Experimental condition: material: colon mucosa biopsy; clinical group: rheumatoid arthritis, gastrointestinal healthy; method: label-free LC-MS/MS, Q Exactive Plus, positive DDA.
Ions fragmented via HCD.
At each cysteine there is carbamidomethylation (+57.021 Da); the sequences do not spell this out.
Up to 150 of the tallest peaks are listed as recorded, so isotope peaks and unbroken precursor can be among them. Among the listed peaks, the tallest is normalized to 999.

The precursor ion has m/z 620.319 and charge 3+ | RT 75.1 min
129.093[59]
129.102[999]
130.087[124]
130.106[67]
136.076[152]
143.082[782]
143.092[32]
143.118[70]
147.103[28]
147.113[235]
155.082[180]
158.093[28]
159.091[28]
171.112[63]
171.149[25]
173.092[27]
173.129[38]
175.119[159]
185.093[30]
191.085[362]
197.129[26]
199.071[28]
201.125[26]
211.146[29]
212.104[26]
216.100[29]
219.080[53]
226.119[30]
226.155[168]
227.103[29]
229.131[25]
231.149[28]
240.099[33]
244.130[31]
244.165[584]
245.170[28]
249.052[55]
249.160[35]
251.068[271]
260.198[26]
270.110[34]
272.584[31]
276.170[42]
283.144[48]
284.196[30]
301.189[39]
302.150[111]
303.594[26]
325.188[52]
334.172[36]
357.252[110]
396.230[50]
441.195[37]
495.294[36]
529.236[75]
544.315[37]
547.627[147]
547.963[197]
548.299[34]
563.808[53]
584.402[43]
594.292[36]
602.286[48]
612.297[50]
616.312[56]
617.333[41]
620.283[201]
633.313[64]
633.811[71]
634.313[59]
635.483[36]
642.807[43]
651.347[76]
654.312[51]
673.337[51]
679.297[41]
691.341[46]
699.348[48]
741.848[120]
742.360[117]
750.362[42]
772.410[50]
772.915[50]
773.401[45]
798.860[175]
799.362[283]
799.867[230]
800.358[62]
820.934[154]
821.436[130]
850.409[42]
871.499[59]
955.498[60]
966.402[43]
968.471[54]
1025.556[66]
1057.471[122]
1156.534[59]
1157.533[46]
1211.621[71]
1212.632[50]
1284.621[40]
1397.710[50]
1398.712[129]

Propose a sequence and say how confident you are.
SMPGFKGEGPDGDVKLPK
ID confidence: 0.99
Other contenders: none found

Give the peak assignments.
147.113 = y_1, 244.165 = y_2, 357.252 = y_3, 584.402 = y_5, 871.499 = y_8, 1025.556 = y_10, 1211.621 = y_12, 772.410 = y_15^2, 820.934 = y_16^2, 547.627 = y_16^3, 219.080 = b_2, 129.102 = y_1-18, 130.087 = y_1-17, 226.155 = y_2-18, 284.196 = y_5-17^2, 679.297 = b_14-17^2, 191.085 = a_2, 270.110 = int(GPD), 302.150 = int(PGF), 612.297 = int(PDGDVK), 616.312 = int(PGFKGE), 130.106 = y_1-18 iso1, 245.170 = y_2 iso1, 547.963 = y_16^3 iso1, 548.299 = y_16^3 iso2, 772.915 = y_15^2 iso1, 821.436 = y_16^2 iso1, 1212.632 = y_12 iso1